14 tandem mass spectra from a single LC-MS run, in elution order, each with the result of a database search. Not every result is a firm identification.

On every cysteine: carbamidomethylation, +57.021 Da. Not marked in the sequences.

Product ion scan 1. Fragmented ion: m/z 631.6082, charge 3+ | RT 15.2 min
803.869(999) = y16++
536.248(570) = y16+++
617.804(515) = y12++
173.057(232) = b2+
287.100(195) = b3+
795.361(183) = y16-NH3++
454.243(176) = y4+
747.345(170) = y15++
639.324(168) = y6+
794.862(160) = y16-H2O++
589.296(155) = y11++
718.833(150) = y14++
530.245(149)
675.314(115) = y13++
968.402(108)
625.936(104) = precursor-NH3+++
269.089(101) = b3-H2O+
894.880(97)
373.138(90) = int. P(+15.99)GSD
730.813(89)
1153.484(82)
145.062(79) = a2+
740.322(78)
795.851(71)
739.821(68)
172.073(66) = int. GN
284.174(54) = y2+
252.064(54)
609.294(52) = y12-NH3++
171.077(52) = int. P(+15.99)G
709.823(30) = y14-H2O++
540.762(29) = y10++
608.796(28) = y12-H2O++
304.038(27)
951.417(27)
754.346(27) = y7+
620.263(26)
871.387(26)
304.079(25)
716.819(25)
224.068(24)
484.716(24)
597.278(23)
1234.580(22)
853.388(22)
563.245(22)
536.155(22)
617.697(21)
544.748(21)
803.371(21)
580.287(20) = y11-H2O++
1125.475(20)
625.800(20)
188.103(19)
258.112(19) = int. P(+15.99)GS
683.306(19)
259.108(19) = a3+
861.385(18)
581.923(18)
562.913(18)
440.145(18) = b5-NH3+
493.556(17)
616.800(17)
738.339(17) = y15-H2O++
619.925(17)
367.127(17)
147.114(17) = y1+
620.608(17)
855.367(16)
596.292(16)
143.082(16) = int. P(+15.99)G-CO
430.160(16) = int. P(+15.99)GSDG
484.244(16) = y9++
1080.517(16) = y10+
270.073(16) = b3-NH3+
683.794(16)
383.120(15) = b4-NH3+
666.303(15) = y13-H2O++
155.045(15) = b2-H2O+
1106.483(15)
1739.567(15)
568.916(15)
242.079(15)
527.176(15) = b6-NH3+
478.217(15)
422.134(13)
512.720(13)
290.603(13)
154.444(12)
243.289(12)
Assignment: DGNP(+15.99)GSDGPP(+15.99)GRDGQP(+15.99)GHK, likely

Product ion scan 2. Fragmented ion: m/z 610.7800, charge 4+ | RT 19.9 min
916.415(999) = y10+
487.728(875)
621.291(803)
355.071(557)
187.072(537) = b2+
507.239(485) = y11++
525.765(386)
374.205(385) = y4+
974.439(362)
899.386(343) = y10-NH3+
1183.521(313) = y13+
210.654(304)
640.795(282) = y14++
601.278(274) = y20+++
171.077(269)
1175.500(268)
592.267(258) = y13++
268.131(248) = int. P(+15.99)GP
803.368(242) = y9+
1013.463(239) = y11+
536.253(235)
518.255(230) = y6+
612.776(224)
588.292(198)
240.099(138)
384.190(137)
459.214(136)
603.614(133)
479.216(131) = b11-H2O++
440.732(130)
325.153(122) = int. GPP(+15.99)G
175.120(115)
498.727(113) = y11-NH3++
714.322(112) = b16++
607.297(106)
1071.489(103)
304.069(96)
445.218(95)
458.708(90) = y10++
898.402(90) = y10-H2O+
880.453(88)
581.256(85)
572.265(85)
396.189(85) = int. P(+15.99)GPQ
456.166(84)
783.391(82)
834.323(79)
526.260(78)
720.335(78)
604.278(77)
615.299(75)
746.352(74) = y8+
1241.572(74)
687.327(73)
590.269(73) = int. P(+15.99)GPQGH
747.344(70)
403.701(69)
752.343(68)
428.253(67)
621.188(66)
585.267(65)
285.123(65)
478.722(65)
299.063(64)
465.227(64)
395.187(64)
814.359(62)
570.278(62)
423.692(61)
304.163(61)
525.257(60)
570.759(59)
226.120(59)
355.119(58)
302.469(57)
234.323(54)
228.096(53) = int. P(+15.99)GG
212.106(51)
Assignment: GEP(+15.99)GPQGHAGAQGPP(+15.99)GPP(+15.99)GNNGSP(+15.99)GGK, unlikely

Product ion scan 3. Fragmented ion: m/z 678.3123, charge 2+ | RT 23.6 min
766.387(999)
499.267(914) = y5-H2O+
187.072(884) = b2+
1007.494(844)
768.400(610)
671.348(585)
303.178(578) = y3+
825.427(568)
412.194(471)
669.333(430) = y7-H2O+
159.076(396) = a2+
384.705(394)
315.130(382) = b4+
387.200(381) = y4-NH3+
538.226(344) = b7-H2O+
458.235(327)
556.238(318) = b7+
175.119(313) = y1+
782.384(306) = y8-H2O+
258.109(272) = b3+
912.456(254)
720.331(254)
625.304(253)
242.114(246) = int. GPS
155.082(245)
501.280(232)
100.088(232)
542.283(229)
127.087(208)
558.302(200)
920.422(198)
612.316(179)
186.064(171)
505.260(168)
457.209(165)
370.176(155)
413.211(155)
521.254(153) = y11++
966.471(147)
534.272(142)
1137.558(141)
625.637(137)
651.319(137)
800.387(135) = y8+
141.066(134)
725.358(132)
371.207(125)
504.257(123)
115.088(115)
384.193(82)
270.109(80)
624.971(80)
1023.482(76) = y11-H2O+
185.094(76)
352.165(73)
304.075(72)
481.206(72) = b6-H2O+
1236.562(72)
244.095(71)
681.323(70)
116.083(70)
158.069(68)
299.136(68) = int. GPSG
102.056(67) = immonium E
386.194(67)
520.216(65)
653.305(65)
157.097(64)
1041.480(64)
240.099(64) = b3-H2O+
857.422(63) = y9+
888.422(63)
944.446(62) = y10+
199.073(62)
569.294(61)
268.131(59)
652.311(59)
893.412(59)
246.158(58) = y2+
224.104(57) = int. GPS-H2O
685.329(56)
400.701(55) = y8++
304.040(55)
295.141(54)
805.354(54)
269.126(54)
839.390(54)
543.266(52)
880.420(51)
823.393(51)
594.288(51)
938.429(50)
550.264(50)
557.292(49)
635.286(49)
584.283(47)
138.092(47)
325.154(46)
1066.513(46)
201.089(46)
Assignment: GEAGPSGP(+15.99)P(+15.99)GP(+15.99)TGAR, likely

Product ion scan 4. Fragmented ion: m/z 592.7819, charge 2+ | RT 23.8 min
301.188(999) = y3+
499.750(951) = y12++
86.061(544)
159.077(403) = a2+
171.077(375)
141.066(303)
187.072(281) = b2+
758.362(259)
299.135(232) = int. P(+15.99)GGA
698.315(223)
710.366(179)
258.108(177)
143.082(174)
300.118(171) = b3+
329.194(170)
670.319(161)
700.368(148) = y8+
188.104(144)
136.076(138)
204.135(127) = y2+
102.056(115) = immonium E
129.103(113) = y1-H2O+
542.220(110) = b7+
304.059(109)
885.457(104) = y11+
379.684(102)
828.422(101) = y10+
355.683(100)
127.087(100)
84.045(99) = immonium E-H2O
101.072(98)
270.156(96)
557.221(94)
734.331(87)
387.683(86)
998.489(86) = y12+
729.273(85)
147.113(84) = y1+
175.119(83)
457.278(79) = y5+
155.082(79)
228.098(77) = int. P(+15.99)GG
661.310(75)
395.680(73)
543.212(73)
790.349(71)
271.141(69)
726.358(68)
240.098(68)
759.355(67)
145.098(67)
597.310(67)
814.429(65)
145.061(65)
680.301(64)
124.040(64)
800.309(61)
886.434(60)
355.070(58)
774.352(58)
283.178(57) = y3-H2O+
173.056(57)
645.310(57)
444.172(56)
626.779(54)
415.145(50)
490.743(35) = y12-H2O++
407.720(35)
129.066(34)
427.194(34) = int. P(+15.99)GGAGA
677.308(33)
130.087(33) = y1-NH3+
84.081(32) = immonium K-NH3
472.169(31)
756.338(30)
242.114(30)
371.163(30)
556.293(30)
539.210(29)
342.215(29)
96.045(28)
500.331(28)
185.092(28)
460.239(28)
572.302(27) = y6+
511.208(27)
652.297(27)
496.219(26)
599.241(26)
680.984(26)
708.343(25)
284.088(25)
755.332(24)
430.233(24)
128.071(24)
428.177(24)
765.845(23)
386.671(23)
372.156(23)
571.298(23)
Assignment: GEP(+15.99)GGAGADGVPGK, probable
Mass error: +2.0 ppm; Taxon: Mus musculus; Order taken from the database: G1-E2, G5-A6, G10-V11

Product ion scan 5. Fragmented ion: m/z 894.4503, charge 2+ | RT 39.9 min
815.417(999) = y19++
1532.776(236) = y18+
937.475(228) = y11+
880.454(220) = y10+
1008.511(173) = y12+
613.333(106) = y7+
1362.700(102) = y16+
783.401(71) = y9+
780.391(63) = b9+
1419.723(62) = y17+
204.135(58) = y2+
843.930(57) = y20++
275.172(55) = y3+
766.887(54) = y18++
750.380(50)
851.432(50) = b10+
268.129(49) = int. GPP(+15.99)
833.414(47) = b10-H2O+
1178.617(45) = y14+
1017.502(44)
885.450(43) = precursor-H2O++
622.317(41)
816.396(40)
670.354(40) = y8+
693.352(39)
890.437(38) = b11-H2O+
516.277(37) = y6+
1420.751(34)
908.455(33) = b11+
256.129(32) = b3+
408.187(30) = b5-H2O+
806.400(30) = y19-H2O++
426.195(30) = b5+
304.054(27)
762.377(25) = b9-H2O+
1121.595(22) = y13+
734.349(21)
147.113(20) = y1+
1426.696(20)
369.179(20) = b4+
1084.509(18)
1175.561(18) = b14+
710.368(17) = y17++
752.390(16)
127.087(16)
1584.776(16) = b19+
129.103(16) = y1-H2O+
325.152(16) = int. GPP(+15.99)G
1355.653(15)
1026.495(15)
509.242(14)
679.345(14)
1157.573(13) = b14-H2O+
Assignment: TGPP(+15.99)GPSGIAGPP(+15.99)GPP(+15.99)GAAGK, likely

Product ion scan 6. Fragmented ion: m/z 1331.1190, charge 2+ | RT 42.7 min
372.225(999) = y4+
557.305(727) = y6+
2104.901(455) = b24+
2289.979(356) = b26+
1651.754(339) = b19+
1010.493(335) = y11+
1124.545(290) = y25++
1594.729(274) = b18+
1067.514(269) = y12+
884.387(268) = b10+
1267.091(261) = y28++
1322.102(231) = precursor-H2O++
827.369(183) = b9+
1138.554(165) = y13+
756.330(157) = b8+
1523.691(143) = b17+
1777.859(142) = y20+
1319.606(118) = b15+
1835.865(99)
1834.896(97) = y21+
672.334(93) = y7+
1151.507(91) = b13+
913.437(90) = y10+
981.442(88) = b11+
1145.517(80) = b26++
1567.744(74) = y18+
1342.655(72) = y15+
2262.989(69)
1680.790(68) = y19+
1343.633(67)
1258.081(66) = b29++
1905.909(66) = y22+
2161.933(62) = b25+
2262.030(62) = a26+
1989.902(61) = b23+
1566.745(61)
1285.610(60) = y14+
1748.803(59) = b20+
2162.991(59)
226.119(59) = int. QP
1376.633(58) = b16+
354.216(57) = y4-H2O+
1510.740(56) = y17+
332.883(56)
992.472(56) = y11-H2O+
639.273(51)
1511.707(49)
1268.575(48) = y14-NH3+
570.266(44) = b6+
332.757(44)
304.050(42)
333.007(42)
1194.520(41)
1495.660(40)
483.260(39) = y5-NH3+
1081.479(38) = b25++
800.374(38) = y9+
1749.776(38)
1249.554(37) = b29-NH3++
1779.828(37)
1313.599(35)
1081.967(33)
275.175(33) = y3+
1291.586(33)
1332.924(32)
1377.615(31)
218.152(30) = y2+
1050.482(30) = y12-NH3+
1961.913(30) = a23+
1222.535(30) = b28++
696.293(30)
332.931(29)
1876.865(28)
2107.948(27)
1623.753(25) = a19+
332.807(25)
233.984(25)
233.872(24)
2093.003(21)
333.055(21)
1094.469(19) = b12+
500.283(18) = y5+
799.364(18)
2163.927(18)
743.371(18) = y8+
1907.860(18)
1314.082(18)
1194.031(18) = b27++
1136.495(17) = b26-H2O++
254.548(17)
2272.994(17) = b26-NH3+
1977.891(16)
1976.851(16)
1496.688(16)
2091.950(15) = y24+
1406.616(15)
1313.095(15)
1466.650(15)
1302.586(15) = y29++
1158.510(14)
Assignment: GAP(+15.99)GDRGEAGPP(+15.99)GPAGFAGPP(+15.99)GADGQPGAK, possible

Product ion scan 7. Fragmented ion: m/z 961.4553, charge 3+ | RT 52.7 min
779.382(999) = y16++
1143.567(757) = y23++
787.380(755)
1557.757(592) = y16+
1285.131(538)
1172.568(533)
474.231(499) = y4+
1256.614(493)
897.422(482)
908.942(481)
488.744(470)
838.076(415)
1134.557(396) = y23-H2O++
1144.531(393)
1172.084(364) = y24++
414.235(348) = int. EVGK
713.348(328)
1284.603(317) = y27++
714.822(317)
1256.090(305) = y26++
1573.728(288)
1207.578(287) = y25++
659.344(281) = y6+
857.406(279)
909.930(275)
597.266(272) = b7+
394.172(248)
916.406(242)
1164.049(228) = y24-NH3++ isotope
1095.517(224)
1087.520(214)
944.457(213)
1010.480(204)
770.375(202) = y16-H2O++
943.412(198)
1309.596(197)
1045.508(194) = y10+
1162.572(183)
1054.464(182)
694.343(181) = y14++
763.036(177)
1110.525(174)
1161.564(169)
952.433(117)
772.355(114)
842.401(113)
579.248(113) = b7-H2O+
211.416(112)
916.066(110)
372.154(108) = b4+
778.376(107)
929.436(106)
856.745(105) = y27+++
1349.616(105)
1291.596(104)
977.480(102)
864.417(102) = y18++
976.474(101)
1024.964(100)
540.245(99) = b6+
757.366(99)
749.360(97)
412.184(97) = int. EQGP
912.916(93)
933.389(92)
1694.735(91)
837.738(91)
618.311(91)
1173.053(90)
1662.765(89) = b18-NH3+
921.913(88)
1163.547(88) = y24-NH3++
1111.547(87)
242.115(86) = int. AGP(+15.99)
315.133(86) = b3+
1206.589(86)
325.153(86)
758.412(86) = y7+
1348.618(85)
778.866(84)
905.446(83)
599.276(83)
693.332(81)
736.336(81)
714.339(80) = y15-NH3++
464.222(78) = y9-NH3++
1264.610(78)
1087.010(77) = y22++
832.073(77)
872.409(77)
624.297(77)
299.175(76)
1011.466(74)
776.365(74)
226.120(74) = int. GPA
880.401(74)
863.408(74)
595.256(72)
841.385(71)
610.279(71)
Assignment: GEQGPAGP(+15.99)P(+15.99)GFQGLP(+15.99)GPSGTTGEVGKP(+15.99)GER, unlikely

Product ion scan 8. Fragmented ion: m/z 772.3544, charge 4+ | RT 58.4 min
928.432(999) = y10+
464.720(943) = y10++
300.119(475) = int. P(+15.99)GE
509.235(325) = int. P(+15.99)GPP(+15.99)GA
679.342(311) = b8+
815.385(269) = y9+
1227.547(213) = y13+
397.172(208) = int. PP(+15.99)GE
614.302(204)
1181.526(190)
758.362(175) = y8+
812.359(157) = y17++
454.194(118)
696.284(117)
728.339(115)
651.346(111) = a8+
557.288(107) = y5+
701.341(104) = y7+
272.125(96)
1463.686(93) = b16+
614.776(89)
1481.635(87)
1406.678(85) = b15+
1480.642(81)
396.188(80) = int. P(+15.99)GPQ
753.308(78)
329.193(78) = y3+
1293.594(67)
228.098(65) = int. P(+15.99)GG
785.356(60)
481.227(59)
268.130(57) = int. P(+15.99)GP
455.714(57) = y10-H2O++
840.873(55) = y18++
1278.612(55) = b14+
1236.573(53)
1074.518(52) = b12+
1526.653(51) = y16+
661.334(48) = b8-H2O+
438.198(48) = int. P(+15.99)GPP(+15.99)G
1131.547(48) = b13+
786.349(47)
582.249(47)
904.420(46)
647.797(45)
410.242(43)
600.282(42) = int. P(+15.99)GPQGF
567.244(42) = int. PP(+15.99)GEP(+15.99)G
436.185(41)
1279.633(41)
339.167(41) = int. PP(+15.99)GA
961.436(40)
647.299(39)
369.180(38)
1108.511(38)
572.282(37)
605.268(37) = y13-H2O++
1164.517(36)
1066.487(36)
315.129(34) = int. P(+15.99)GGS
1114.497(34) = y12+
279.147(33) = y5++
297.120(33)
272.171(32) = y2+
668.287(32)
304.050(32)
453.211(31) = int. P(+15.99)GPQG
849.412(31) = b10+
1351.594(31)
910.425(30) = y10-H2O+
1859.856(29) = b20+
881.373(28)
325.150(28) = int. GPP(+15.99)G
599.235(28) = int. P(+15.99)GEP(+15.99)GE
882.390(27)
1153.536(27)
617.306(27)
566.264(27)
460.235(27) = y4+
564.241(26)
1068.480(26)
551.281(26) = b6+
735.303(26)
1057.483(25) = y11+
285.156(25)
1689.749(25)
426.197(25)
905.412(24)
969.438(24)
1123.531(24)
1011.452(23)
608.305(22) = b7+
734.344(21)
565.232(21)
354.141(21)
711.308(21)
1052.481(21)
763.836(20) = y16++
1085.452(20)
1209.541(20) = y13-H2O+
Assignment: GLP(+15.99)GPP(+15.99)GAP(+15.99)GPQGFQGPP(+15.99)GEP(+15.99)GEP(+15.99)GGSGPMGPR, likely

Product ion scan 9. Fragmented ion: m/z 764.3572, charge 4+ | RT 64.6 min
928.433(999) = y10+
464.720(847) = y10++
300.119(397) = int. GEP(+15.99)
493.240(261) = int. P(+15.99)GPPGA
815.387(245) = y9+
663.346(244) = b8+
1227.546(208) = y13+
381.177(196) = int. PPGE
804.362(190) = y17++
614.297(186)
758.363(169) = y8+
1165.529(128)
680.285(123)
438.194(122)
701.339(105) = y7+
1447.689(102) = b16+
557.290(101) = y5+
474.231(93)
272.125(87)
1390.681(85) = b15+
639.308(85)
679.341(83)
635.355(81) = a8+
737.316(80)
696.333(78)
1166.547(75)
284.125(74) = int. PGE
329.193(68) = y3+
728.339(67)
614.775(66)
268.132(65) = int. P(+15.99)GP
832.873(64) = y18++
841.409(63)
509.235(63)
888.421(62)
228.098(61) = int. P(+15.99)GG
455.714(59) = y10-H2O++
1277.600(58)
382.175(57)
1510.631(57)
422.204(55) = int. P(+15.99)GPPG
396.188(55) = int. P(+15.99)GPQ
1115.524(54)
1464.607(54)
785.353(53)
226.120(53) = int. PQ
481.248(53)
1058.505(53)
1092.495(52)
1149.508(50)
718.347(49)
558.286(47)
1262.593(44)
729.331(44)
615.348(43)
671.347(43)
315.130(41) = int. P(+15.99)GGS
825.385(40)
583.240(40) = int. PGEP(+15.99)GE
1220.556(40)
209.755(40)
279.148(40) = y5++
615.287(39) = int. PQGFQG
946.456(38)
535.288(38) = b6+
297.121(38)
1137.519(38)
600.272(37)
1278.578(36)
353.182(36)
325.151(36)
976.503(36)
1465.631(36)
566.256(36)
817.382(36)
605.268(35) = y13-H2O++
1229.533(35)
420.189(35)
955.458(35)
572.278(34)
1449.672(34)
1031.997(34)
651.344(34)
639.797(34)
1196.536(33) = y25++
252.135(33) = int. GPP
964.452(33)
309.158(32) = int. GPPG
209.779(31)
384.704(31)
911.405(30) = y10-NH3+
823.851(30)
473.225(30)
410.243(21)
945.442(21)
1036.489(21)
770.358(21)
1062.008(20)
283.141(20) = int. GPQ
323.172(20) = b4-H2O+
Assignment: GLP(+15.99)GPPGAP(+15.99)GPQGFQGPPGEP(+15.99)GEP(+15.99)GGSGPMGPR, unlikely; or GLPGPP(+15.99)GAP(+15.99)GPQGFQGPPGEP(+15.99)GEP(+15.99)GGSGPMGPR, unlikely

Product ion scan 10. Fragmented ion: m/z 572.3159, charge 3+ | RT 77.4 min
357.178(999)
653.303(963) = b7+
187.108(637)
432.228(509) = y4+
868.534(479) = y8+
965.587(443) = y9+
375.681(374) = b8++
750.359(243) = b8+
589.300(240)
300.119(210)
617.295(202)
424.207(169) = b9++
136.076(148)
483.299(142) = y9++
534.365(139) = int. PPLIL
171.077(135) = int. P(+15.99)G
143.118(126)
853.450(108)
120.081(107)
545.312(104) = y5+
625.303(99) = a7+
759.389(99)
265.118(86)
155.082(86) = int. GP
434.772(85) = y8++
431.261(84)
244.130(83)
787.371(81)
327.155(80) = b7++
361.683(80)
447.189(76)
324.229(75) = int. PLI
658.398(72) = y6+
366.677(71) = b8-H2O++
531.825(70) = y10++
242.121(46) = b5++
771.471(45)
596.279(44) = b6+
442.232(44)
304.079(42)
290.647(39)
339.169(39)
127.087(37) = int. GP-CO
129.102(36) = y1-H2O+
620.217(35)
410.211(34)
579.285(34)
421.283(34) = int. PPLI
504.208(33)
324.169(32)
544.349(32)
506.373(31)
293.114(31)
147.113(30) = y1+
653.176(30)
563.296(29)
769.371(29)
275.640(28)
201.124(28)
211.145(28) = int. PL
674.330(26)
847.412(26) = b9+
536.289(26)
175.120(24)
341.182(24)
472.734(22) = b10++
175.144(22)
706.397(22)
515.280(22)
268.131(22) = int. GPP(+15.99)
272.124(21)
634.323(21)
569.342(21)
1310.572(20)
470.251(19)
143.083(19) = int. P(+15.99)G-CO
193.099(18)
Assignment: GDRGPP(+15.99)GPPPLILPGMK, likely

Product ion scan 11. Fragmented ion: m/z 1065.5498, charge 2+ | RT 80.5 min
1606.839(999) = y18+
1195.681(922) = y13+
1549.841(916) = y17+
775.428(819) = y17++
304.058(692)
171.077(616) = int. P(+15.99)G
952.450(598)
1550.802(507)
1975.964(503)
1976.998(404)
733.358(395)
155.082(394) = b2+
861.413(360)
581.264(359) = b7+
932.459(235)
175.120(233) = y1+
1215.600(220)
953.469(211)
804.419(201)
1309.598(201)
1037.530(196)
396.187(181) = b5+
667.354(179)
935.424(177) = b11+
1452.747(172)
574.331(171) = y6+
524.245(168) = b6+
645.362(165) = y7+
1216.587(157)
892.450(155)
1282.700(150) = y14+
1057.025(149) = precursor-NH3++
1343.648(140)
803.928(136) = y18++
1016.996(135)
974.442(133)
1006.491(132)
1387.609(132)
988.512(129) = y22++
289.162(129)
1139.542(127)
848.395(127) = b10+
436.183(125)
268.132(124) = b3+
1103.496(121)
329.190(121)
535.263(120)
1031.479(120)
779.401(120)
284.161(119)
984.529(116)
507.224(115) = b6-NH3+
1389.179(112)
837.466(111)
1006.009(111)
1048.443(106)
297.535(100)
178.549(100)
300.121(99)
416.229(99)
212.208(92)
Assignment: GPP(+15.99)GAQGPP(+15.99)GSP(+15.99)GPLGIAGLTGAR, unlikely

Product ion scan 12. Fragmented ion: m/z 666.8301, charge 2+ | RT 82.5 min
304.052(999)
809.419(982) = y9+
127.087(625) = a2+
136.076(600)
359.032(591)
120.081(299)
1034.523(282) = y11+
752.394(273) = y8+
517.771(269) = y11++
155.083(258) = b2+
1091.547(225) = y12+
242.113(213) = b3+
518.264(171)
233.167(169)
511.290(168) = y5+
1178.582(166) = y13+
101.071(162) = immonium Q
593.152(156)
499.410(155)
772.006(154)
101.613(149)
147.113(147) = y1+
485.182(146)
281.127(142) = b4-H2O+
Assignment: GPSGPQGPSGPP(+15.99)GPK, likely

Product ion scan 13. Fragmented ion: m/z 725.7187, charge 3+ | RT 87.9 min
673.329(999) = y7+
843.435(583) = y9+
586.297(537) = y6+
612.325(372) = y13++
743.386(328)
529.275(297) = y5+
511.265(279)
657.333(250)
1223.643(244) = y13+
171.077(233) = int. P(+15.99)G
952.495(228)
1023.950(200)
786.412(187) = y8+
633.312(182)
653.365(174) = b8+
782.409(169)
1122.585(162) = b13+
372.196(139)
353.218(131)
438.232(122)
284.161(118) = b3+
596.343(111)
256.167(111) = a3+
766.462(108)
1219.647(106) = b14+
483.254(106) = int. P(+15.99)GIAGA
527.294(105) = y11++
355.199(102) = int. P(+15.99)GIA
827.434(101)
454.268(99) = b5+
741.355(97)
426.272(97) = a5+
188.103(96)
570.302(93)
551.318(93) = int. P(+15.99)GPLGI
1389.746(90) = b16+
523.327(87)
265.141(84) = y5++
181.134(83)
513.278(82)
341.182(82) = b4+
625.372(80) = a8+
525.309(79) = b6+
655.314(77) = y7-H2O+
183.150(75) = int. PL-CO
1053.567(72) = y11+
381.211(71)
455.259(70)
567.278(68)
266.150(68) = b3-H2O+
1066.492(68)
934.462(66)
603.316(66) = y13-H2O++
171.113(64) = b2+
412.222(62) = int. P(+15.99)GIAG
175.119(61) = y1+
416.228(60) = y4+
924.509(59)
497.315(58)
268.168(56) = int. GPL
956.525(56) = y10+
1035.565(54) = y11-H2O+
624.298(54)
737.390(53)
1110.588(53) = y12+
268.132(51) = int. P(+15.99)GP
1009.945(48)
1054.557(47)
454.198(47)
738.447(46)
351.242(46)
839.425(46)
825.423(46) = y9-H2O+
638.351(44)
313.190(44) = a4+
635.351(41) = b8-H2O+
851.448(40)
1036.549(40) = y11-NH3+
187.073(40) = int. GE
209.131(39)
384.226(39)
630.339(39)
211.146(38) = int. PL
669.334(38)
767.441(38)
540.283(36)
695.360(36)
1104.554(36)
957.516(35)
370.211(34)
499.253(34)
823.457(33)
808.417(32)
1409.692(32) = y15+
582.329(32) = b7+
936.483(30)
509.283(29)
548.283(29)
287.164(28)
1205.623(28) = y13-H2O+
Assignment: GLP(+15.99)GIAGALGEP(+15.99)GPLGISGP(+15.99)P(+15.99)GAR, likely

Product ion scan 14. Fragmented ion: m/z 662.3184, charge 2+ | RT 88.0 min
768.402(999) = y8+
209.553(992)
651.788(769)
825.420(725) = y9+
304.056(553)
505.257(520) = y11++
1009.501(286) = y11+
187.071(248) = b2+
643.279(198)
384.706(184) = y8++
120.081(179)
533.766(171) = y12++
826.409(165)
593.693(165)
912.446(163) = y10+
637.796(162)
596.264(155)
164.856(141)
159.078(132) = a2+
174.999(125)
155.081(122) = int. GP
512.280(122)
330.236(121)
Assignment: GEAGPSGPP(+15.99)GPTGAR, unlikely

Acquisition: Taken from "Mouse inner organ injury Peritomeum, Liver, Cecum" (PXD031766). Species sampled: Mus musculus. The study asks how internal organs heal injuries, tracing preexisting extracellular matrix labeled with NHS-biotin (EZ-LINK) on the mesothelial surface of peritoneum, liver and cecum. Twenty-four hours after injury at a site distant from the label, labeled matrix from the original patch and from the wound was pulled down and analysed by proteomics to compare organ-specific matrix composition. The sample: strain: C57BL/6J; genotype: wild type; material: peritoneum; site: original labeled patch; treatment: surface matrix labeling with NHS-biotin and distant injury; time: 24 hours post injury; extract: streptavidin pulldown of biotin-labeled matrix. Peptides were generated by digestion with trypsin. Note that the data were acquired on Q Exactive HF with HCD fragmentation.